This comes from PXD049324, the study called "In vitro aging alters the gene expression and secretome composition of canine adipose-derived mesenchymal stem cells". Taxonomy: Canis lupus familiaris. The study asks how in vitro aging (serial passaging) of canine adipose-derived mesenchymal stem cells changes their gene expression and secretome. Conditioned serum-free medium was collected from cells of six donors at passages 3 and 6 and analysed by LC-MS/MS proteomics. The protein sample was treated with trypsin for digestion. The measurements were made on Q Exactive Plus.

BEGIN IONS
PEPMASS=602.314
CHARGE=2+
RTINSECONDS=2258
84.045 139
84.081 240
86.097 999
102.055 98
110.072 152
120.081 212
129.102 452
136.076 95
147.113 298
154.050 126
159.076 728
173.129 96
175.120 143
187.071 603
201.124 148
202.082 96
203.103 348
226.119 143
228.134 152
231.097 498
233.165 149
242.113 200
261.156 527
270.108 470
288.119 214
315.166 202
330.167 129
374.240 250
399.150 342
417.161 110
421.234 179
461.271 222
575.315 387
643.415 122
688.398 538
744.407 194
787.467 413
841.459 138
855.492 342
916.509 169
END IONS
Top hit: DATEVINSLNK
Chance of being right: 99%
Modifications: none
Matched intensity: 80%
Backbone bonds with an ion: 9 of 10
Measured neutral mass: 1202.613 Da
Order taken from the database: D1-A2
Fragment matches:
147.113	y1+
261.156	y2+
374.240	y3+
461.271	y4+
575.315	y5+
688.398	y6+
787.467	y7+
916.509	y8+
187.071	b2+
288.119	b3+
417.161	b4+
129.102	y1-H2O+
270.108	b3-H2O+
399.150	b4-H2O+
159.076	a2+
173.129	SL-CO internal
201.124	SL internal
202.082	NS internal
203.103	TE-CO internal
228.134	IN internal
231.097	TE internal
315.166	INS internal
330.167	TEV internal
84.045	imm. E-H2O
84.081	imm. K-NH3
86.097	imm. L/I
102.055	imm. E